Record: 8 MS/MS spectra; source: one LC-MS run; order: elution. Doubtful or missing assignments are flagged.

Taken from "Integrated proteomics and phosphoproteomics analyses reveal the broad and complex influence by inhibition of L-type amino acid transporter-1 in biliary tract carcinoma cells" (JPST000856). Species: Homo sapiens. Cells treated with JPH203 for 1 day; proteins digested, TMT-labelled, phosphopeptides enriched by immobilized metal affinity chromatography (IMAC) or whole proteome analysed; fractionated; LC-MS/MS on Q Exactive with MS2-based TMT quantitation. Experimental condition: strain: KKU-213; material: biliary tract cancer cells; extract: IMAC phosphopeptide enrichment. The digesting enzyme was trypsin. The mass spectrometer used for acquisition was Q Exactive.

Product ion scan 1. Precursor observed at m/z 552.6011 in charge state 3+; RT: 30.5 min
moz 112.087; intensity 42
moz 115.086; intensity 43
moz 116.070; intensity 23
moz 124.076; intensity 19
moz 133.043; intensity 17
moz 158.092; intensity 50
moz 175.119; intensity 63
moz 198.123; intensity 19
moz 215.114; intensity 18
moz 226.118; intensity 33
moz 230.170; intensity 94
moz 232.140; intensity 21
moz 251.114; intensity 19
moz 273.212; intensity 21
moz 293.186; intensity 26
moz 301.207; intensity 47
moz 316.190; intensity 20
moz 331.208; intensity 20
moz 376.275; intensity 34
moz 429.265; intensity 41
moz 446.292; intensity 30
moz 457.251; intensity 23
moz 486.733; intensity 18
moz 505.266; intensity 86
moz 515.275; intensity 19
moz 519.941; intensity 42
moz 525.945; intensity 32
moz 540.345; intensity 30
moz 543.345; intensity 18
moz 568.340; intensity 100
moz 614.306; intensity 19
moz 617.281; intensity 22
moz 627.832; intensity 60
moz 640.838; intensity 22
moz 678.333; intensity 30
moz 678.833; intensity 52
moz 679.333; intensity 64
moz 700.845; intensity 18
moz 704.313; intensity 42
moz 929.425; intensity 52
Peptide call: [+229.1629]-AQRPQSC[+57.0215]TS[+79.9663]VGR
P(correct): 50%
Also possible: [+229.1629]-AQRPQSC[+57.0215]T[+79.9663]SVGR (confidence 30%); [+229.1629]-AQRPQS[+79.9663]C[+57.0215]TSVGR (confidence 20%)
Same sequence; the site is what is uncertain.
Assigned peaks (first sequence): 112.087 (R-NH3 immonium), 133.043 (C(cam) immonium), 158.092 (y1-NH3), 175.119 (y1), 215.114 (y2-NH3), 230.170 (cleaved tag), 232.140 (y2), 273.212 (a1), 293.186 (b3++), 301.207 (b1), 331.208 (y3), 429.265 (b2), 519.941 (parent-H3PO4+++), 568.340 (b3-NH3), 614.306 (b9-H3PO4++), 704.313 (b10-NH3++)

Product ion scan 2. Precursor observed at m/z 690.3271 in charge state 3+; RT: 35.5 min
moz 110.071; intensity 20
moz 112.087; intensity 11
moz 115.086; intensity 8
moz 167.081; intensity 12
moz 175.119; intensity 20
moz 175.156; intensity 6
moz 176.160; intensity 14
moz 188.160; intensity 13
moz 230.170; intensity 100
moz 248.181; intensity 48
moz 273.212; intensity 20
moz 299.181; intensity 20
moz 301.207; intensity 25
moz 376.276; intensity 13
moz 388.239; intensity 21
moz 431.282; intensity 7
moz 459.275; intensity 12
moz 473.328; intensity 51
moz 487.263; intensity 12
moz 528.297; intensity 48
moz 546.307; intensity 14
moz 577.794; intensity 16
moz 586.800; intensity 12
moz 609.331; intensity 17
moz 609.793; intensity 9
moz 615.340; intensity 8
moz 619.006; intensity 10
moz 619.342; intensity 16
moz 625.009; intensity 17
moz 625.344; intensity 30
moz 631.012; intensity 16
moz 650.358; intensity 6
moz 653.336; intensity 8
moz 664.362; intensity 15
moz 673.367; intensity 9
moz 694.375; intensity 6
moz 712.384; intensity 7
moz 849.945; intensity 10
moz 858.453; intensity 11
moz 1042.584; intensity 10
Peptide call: [+229.1629]-ASAS[+79.9663]PSTSSTSS[+79.9663]RPK[+229.1629]
P(correct): 15%
Also possible: [+229.1629]-ASAS[+79.9663]PSTS[+79.9663]STSSRPK[+229.1629] (confidence 10%); [+229.1629]-ASAS[+79.9663]PSTSSTS[+79.9663]SRPK[+229.1629] (confidence 10%); [+229.1629]-ASAS[+79.9663]PST[+79.9663]SSTSSRPK[+229.1629] (confidence 10%)
Same sequence; the site is what is uncertain.
Assigned peaks (first sequence): 112.087 (R-NH3 immonium), 230.170 (cleaved tag), 273.212 (a1), 301.207 (b1), 376.276 (y1), 388.239 (b2), 431.282 (a3), 459.275 (b3), 473.328 (y2), 528.297 (b4-H3PO4), 625.344 (b5-H3PO4), 673.367 (y11-H3PO4++), 712.384 (b6-H3PO4)

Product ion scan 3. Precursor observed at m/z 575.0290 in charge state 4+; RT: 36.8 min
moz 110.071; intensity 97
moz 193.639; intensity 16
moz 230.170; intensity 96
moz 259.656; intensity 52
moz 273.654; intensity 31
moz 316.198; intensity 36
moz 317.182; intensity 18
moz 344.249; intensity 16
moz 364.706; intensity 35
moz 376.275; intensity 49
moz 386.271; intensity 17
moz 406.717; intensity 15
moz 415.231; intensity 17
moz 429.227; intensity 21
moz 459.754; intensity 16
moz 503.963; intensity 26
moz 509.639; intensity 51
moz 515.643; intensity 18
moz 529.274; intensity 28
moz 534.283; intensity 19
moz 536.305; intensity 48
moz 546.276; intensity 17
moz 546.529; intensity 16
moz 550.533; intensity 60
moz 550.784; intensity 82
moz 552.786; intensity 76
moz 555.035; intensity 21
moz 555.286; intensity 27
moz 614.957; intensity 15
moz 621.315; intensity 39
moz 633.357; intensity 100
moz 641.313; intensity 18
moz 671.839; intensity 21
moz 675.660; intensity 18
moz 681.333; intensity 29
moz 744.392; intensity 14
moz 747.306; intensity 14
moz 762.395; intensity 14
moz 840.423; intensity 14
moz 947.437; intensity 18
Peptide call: [+229.1629]-RC[+57.0215]LS[+79.9663]ETHGEREPC[+57.0215]K[+229.1629]
P(correct): 99%
Also possible: none found
Assigned peaks: 110.071 (H immonium), 193.639 (b1++), 230.170 (cleaved tag), 273.654 (b2++), 317.182 (y3++), 364.706 (b4-H3PO4++), 376.275 (y1), 386.271 (b1), 429.227 (b5-H3PO4++), 459.754 (y5++), 529.274 (b2-NH3), 536.305 (y2), 550.533 (parent-H3PO4++++), 550.784 (parent-H3PO4++++ iso1), 552.786 (y7++), 621.315 (y8++), 633.357 (y3), 641.313 (b9-H3PO4++), 671.839 (y9++), 744.392 (y4-H2O), 762.395 (y4)

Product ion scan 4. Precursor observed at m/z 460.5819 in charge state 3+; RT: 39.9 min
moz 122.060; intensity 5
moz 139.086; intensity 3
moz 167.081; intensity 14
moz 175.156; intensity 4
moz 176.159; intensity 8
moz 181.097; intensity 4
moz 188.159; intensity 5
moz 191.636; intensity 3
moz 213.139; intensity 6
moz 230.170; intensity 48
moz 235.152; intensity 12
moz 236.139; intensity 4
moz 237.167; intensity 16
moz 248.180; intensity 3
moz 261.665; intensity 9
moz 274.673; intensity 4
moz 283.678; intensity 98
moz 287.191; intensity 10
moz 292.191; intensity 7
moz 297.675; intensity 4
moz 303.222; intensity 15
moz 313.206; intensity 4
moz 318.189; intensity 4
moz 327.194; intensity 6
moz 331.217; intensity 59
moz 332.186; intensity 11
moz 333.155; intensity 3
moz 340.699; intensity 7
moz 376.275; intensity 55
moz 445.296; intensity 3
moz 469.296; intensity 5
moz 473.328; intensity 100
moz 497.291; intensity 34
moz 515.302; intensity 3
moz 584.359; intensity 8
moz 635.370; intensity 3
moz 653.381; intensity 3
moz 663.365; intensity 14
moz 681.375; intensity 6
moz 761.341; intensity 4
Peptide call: [+229.1629]-TPS[+79.9663]PSQPK[+229.1629]
P(correct): 90%
Also possible: [+229.1629]-TPSPS[+79.9663]QPK[+229.1629] (confidence 10%)
Same sequence; the site is what is uncertain.
Assigned peaks (first sequence): 230.170 (cleaved tag), 237.167 (y2++), 303.222 (a1), 331.217 (b1), 376.275 (y1), 473.328 (y2), 497.291 (b3-H3PO4), 584.359 (y3-NH3), 681.375 (b5-H3PO4), 761.341 (b5-H2O)

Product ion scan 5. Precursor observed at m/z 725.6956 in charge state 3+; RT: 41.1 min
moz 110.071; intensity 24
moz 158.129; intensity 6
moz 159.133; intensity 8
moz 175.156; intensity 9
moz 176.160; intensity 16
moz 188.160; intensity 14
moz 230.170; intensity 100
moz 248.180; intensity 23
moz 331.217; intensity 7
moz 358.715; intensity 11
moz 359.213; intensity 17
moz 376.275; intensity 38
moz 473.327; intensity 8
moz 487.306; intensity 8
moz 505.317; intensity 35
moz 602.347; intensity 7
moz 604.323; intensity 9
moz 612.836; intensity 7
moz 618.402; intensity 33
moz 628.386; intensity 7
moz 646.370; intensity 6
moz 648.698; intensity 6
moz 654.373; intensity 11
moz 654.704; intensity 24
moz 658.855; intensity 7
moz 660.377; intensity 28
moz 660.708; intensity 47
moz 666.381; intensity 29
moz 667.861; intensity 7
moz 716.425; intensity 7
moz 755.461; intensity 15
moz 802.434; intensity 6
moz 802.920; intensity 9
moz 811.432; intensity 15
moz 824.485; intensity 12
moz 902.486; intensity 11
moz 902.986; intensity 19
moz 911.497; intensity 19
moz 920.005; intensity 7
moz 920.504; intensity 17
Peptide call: [+229.1629]-ESRRS[+79.9663]LTNS[+79.9663]HLEK[+229.1629]
P(correct): 45%
Also possible: [+229.1629]-ESRRSLT[+79.9663]NS[+79.9663]HLEK[+229.1629] (confidence 25%); [+229.1629]-ESRRS[+79.9663]LT[+79.9663]NSHLEK[+229.1629] (confidence 10%); [+229.1629]-ES[+79.9663]RRSLTNS[+79.9663]HLEK[+229.1629] (confidence 10%)
Same sequence; the site is what is uncertain.
Assigned peaks (first sequence): 110.071 (H immonium), 230.170 (cleaved tag), 331.217 (a1), 359.213 (b1), 376.275 (y1), 487.306 (y2-H2O), 505.317 (y2), 602.347 (b3), 618.402 (y3), 755.461 (y4), 824.485 (y5-H3PO4)

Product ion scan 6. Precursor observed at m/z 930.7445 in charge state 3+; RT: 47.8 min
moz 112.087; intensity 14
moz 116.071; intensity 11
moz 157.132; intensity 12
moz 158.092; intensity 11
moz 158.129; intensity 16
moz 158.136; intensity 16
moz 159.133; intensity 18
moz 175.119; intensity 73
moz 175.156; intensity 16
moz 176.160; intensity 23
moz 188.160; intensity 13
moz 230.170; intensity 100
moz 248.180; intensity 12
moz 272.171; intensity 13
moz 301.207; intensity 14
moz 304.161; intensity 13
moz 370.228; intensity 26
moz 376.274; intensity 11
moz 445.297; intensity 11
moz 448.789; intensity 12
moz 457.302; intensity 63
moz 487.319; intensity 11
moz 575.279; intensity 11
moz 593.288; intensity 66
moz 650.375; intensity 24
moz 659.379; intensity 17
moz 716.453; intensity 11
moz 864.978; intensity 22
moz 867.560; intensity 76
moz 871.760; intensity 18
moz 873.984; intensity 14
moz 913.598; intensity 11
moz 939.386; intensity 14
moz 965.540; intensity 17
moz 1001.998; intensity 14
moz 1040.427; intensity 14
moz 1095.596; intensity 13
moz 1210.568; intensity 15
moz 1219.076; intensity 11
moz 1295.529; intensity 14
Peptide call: [+229.1629]-TRK[+229.1629]S[+79.9663]PSSDS[+79.9663]WTC[+57.0215]ADTSTER
P(correct): 80%
Also possible: [+229.1629]-TRK[+229.1629]S[+79.9663]PSSDSWT[+79.9663]C[+57.0215]ADTSTER (confidence 10%)
Same sequence; the site is what is uncertain.
Assigned peaks (first sequence): 112.087 (R-NH3 immonium), 158.092 (y1-NH3), 175.119 (y1), 230.170 (cleaved tag), 304.161 (y2), 457.302 (b4-H3PO4++), 487.319 (b2), 575.279 (y5-H2O), 593.288 (y5), 650.375 (b8-H3PO4++), 913.598 (b4-H3PO4), 939.386 (y8), 1040.427 (y9), 1295.529 (y11-H3PO4)

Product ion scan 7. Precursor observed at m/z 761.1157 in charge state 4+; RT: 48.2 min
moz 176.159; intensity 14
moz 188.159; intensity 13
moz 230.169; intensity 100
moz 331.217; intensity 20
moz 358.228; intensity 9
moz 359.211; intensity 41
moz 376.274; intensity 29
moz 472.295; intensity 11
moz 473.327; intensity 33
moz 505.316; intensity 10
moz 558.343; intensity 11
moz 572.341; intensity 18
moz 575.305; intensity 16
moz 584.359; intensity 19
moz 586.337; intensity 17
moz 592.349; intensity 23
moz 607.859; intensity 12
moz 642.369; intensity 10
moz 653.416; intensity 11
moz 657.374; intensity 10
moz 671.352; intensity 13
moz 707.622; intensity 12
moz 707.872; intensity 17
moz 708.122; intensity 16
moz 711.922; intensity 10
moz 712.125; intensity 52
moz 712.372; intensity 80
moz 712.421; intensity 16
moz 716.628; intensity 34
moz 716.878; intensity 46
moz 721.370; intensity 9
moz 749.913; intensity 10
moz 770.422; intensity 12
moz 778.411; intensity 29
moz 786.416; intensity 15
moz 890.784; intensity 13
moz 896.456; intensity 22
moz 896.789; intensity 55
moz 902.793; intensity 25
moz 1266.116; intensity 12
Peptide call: [+229.1629]-ELNAEK[+229.1629]AS[+79.9663]TNS[+79.9663]ETNRGESEK[+229.1629]
P(correct): 70%
Also possible: [+229.1629]-ELNAEK[+229.1629]AS[+79.9663]T[+79.9663]NSETNRGESEK[+229.1629] (confidence 10%); [+229.1629]-ELNAEK[+229.1629]AST[+79.9663]NS[+79.9663]ETNRGESEK[+229.1629] (confidence 5%); [+229.1629]-ELNAEK[+229.1629]AS[+79.9663]TNSET[+79.9663]NRGESEK[+229.1629] (confidence 5%)
Same sequence; the site is what is uncertain.
Assigned peaks (first sequence): 230.169 (cleaved tag), 331.217 (a1), 359.211 (b1), 376.274 (y1), 472.295 (b2), 505.316 (y2), 558.343 (a3), 572.341 (b6++), 575.305 (y8++), 586.337 (b3), 592.349 (y3), 607.859 (b7++), 642.369 (b8-H3PO4++), 657.374 (b4), 749.913 (b10-H3PO4++), 778.411 (y5), 786.416 (b5)

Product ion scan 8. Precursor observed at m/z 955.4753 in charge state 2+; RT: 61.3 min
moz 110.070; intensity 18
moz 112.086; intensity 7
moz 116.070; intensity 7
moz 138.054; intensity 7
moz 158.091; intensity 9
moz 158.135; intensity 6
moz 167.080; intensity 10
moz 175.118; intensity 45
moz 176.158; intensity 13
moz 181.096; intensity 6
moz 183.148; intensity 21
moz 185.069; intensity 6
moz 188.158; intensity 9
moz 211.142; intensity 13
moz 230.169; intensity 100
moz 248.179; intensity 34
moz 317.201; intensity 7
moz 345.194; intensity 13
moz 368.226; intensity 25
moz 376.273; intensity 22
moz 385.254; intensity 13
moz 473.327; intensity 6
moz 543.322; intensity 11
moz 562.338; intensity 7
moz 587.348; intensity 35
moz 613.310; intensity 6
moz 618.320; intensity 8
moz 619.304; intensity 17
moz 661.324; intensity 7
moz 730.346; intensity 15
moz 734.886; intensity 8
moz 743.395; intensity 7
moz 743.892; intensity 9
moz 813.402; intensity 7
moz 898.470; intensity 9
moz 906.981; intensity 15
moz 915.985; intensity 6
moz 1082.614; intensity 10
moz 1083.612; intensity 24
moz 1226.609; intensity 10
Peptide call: [+229.1629]-DC[+57.0215]RS[+79.9663]PGLLDTTPIR
P(correct): 90%
Also possible: none found
Assigned peaks: 112.086 (R-NH3 immonium), 158.091 (y1-NH3), 175.118 (y1), 230.169 (cleaved tag), 317.201 (a1), 345.194 (b1), 368.226 (y3-NH3), 385.254 (y3), 587.348 (y5), 613.310 (b9-H3PO4++), 661.324 (b3), 730.346 (b4-H3PO4), 1082.614 (y10)